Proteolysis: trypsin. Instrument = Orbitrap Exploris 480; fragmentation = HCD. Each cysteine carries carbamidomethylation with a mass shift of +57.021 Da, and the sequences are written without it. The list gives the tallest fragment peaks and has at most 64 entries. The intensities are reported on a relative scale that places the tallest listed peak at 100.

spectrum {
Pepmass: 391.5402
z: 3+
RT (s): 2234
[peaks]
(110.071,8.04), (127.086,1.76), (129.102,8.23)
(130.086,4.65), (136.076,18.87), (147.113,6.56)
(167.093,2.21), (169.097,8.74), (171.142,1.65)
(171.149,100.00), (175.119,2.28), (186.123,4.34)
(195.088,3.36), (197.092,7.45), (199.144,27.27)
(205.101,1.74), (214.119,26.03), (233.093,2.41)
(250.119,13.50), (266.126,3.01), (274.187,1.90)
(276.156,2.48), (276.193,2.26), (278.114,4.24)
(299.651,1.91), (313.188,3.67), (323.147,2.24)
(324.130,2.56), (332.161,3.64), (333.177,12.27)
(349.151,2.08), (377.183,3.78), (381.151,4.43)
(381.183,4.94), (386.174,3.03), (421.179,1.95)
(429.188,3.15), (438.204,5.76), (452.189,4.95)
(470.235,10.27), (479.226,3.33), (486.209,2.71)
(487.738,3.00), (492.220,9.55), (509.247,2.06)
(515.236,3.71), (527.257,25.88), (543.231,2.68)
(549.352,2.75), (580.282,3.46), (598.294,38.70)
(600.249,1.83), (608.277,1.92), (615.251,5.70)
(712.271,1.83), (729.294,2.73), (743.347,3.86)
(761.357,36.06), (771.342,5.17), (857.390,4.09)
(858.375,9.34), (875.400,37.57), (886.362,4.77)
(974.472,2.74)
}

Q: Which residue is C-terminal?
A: It is lysine (K).

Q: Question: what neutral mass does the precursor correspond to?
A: 1171.599 Da; that is (m/z − 1.00728) times 3.

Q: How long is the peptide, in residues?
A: 11 residues long.

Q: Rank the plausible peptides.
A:
1. VVVNYAGHGEK | 0.99

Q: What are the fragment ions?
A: imm(H) at 110.071, y1-H2O+ at 129.102, y1-NH3+ at 130.086, imm(Y) at 136.076, y1+ at 147.113, y3++ at 167.093, a2+ at 171.149, internal VN-CO at 186.123, internal GH at 195.088, b2+ at 199.144, internal VN at 214.119, internal NY-CO at 250.119, internal AGH at 266.126, y2+ at 276.156, internal NY at 278.114, y6++ at 299.651, internal VVN at 313.188, internal AGHG at 323.147, internal HGE at 324.130, y3+ at 333.177, internal NYA at 349.151, internal VNY at 377.183, internal GHGE at 381.151, y7++ at 381.183, internal YAGH at 429.188, y8++ at 438.204, y4+ at 470.235, y9-NH3++ at 479.226, y9++ at 487.738, y5-H2O+ at 509.247, y5+ at 527.257, y6-H2O+ at 580.282, y6+ at 598.294, y7-H2O+ at 743.347, y7+ at 761.357, y8-H2O+ at 857.390, y8-NH3+ at 858.375, y8+ at 875.400, y9+ at 974.472

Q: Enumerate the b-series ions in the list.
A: b2.

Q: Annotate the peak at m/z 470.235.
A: The peak at m/z 470.235 comes from y4+, that is, the last 4 residues (HGEK), charge 1+.

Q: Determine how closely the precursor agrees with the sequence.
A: The deviation from the calculated m/z of 391.5401 is +0.2 ppm.